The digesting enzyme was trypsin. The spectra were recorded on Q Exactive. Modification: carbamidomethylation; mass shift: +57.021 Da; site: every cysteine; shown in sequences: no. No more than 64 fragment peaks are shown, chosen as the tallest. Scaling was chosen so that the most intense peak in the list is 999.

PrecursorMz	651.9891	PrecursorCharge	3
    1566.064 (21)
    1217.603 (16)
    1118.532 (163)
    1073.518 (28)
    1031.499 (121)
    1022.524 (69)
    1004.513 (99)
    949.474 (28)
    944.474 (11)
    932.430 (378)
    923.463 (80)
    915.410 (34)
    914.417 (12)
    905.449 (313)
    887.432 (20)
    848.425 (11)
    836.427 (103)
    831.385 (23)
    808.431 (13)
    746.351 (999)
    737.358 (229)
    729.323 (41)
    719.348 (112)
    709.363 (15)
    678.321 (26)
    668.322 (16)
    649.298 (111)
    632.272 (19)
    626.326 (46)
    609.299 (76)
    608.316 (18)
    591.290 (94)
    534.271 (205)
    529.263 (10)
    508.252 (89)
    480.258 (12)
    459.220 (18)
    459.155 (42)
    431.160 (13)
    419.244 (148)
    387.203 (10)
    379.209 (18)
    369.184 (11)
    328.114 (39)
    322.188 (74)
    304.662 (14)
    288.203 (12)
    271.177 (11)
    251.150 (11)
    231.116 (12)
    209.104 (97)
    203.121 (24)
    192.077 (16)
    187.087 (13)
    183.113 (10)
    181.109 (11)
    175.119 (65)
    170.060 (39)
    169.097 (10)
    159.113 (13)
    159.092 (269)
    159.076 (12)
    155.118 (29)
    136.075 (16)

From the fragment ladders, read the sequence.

The 3+ precursor at m/z 651.9891 corresponds to a neutral mass of 1952.945 Da.

Beginning at water plus a proton (19.018), read the y ions from the C-terminus:
y1 175.119: +156.101 = R
y2 288.203: +113.084 = L/I
y3 419.244: +131.041 = M
y4 534.271: +115.027 = D
y5 649.298: +115.027 = D
y6 746.351: +97.053 = P
y7 932.430: +186.079 = W
y8 1031.499: +99.069 = V
y9 1118.532: +87.033 = S
y10 1217.603: +99.071 = V
Spacing between the final y ion and MH+: 736.35 = a gap (residues unknown)

Starting from a proton (1.007), the b series reads from the N-terminus:
b2 209.104: +208.097 = a gap that fits A + H (order open)
b3 322.188: +113.084 = L/I
b4 379.209: +57.021 = G
b5 508.252: +129.043 = E
b6 609.299: +101.047 = T
b7 737.358: +128.059 = Q
b8 836.427: +99.069 = V
b9 923.463: +87.036 = S
b10 1022.524: +99.061 = V

Combined: [gap 208.097]LGETQVSVWPDDMLR. These steps give only the mass of each gap. Leu and Ile weigh the same, so both are written L.

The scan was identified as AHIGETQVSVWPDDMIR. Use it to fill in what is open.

AH accounts for the 208.097 gap (calc. 208.096).
Calculated mass 1952.941 Da; observed 1952.945 Da.

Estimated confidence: 0.99
Fragment assignments: immonium W = 159.092; y(1) = 175.119; a(2) = 181.109; b(2) = 209.104; int HI = 251.150; y(2)-NH3 = 271.177; y(2) = 288.203; b(3) = 322.188; int PDD = 328.114; b(7)^2+ = 369.184; b(4) = 379.209; y(3) = 419.244; int PDDM = 459.155; a(5) = 480.258; b(5) = 508.252; y(4) = 534.271; b(6)-H2O = 591.290; b(6) = 609.299; y(5)-NH3 = 632.272; y(5) = 649.298; a(7) = 709.363; b(7)-H2O = 719.348; y(6)-NH3 = 729.323; b(7) = 737.358; y(6) = 746.351; a(8) = 808.431; b(8) = 836.427; b(9)-H2O = 905.449; y(7)-H2O = 914.417; y(7)-NH3 = 915.410; b(9) = 923.463; y(7) = 932.430; b(10)-H2O = 1004.513; b(10) = 1022.524; y(8) = 1031.499; y(9) = 1118.532; y(10) = 1217.603